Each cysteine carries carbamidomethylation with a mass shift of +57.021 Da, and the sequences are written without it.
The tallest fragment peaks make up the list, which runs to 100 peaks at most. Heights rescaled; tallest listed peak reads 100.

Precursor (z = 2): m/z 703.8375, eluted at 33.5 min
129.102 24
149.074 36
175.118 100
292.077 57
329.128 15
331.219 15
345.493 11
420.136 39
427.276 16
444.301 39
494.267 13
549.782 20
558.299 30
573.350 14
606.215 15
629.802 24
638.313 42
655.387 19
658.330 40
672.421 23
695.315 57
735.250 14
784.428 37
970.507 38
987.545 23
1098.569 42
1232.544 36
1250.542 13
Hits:
  MCQWEVEIRR, probability 99%
Mods: only the fixed ones | Precursor mass error: +0.7 ppm | Intensity explained: 84% | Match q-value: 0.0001 | Stretches of unproven order: none
Marked peaks: 175.12 (y1) | 331.22 (y2) | 444.30 (y3) | 573.35 (y4) | 672.42 (y5) | 987.55 (y7) | 494.27 (y7^2) | 558.30 (y8^2) | 638.31 (y9^2) | 292.08 (b2) | 420.14 (b3) | 606.22 (b4) | 735.25 (b5) | 1232.54 (b9) | 427.28 (y3-NH3) | 655.39 (y5-NH3) | 784.43 (y6-NH3) | 970.51 (y7-NH3) | 1098.57 (y8-NH3) | 549.78 (y8-NH3^2) | 629.80 (y9-NH3^2) | 695.32 (p-NH3^2)

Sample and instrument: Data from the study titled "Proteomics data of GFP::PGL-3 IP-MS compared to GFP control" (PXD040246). The sample derives from Caenorhabditis elegans. Conditions of this sample: material: embryos; treatment: heat stress (26 °C); extract: GFP-Trap immunoprecipitation. The digesting enzyme was trypsin. Precursors were fragmented using HCD; instrument: Orbitrap Exploris 480.